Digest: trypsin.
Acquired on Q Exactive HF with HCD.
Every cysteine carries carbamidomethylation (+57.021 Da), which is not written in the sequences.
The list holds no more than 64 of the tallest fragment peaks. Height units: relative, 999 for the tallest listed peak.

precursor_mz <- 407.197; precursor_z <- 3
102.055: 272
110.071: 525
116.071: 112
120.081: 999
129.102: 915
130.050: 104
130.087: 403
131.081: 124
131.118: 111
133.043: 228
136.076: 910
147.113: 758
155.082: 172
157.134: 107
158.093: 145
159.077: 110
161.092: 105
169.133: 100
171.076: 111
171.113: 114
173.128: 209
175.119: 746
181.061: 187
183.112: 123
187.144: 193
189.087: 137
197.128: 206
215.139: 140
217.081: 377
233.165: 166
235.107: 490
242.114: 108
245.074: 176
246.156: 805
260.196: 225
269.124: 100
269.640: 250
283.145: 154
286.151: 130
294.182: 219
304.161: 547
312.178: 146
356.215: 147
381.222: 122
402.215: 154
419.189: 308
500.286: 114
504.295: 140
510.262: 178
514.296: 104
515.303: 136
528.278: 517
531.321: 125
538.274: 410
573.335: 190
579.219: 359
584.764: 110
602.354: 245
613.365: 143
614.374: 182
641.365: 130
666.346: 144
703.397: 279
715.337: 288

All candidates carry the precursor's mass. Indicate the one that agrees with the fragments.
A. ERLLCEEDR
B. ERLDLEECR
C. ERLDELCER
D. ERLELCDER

D = ERLELCDER.

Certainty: 99%
Assignments:
- 175.119: y1 +R
- 304.161: y2 +E
- 419.189: y3 +D
- 579.219: y4 +C
- 286.151: b2 +ER
- 528.278: b4 +LE
- 641.365: b5 +L
- 158.093: y1-NH3
- 269.124: b2-NH3
- 381.222: b3-H2O
- 312.178: b5-H2O 2+
- 102.055: a1
- 500.286: a4
- 613.365: a5
- 133.043: imm C(cam)